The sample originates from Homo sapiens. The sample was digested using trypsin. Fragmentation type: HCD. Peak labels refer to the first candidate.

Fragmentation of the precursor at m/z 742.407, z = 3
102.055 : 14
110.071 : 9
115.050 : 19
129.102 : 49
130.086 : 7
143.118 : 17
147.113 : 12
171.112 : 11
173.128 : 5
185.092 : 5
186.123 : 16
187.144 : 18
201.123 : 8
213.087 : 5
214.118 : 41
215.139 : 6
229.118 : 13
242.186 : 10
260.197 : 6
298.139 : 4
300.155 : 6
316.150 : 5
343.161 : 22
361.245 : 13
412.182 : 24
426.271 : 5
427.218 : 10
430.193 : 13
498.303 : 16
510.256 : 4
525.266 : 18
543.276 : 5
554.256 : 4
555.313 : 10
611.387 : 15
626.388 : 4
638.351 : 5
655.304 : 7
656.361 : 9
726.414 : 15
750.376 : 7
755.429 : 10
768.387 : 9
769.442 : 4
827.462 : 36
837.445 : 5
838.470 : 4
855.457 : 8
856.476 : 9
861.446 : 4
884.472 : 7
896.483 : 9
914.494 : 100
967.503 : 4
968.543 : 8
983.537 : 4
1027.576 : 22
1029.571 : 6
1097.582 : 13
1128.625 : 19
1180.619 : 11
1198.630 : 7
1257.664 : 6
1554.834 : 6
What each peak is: y1 +K 147.113, y2 +I 260.197, y3 +T 361.245, y4 +H 498.303, y5 +L 611.387, y6 +D 726.414, y7 +T 827.462, y8 +S 914.494, y9 +L 1027.576, y10 +T 1128.625, y11 +E 1257.664, y14 +PSI 1554.834, b1 +[Carbamyl]-A 115.050, b2 +V 214.118, b3 +E 343.161, b4 +S 430.193, b5 +L 543.276, b8 +KPS 855.457, b9 +I 968.543, b10 +E 1097.582, b11 +T 1198.630, b12 2+ +L 656.361, y1-H2O 129.102, y1-NH3 130.086, y2-H2O 242.186, y8-H2O 896.483, b4-H2O 412.182, b5-H2O 525.266, b8-H2O 837.445, b11-H2O 1180.619, a2 186.123, SL-CO internal 173.128, PS internal 185.092, TL-CO internal 187.144, SL internal 201.123, TL internal 215.139, VE internal 229.118, VES-H2O internal 298.139, VES internal 316.150, SLKP internal 426.271, PSIE internal 427.218, Imm-E 102.055, Imm-H 110.071
Sequence: [Carbamyl]-AVESLKPSIETLSTDLHTIK
Match confidence: confident
Alternatives: none found
Modified residues: carbamylation on the N-terminus | Chemical formula: C97H165N25O34 | Monoisotopic mass: 2224.1951 Da | Explained intensity: 82% | Bonds covered: 18 of 19 | Source protein: Arf-GAP with SH3 domain, ANK repeat and PH domain-containing protein 2 (ASAP2, O43150) | Protein positions: 237-256 | Species: Homo sapiens | Precursor neutral mass: 2224.199 Da